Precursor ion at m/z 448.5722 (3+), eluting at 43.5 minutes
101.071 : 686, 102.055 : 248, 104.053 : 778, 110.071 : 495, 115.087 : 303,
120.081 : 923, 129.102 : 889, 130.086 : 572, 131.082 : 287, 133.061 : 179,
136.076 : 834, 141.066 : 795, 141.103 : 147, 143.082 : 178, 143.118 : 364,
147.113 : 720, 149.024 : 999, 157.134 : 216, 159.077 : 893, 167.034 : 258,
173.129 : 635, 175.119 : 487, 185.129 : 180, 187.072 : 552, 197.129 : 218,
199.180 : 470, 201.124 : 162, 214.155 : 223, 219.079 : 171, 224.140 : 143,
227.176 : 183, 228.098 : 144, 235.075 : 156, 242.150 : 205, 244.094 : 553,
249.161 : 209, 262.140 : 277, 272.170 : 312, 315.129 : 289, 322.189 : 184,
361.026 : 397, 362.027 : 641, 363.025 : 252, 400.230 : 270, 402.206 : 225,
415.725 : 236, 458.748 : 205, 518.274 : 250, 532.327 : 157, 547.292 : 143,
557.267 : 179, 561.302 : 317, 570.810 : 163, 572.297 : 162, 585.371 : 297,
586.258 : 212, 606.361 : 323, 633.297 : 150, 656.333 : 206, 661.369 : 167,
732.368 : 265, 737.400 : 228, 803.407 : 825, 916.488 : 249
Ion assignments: 147.113: y1 | 518.274: y4 | 633.297: y5 | 732.368: y6 | 803.407: y7 | 402.206: y7++ | 916.488: y8 | 458.748: y8++ | 187.072: b2 | 315.129: b3 | 129.102: y1-H2O | 130.086: y1-NH3 | 201.124: y2-NH3 | 570.810: y10-NH3++ | 159.077: a2 | 101.071: imm(Q) | 110.071: imm(H) | 136.076: imm(Y)
Candidate: ADQLIAVDHYAK 0.99
Bonds covered: 8 of 11; From protein: Spectrin alpha chain, non-erythrocytic 1 (Sptan1, P16546); Location: 1508-1519; Organism: Mus musculus; Neutral mass: 1342.695 Da; Order not shown by the fragments: A1-D2, H9-A11

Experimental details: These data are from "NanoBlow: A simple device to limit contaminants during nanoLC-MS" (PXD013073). Taxon: Mus musculus. Sample details: material: brain tryptic digest; dose: 100 ng peptide injected. Enzyme: trypsin. Tandem mass spectra were obtained on Q Exactive by means of HCD fragmentation.